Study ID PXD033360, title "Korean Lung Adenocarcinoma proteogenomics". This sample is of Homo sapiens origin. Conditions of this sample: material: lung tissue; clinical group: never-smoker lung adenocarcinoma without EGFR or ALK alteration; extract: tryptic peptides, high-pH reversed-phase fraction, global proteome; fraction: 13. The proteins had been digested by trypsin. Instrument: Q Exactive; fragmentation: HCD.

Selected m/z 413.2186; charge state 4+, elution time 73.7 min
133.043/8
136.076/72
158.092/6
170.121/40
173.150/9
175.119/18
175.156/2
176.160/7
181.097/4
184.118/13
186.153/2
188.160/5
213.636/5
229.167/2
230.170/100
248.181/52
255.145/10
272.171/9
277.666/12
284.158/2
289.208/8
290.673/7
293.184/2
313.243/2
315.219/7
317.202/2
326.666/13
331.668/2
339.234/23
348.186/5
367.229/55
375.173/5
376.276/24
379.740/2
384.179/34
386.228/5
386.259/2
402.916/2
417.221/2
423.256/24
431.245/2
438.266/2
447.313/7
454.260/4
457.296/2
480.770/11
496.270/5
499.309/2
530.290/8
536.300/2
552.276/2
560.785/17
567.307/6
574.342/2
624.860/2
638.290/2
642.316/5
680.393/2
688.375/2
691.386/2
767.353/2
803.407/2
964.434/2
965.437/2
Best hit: [TMT6plex]-HYC[Carbamidomethyl]DSEK[TMT6plex]PR [0.99]
Monoisotopic mass: 1648.8397 Da | Protein's organism: Homo sapiens
What each peak is:
- cleaved tag, 230.17
- Y immonium, 136.08
- b1, 367.23
- y5++, 423.26
- a1, 339.23
- y1, 175.12
- y7++, 560.79
- b1++, 184.12
- y6++, 480.77
- y2-NH3, 255.15
- y2, 272.17
- C(cam) immonium, 133.04
- b2, 530.29
- y3++, 315.22
- y1-NH3, 158.09
- y8++, 642.32
- internal SEK[TMT6plex], 574.34
- y4++, 379.74
- y7-NH3++, 552.28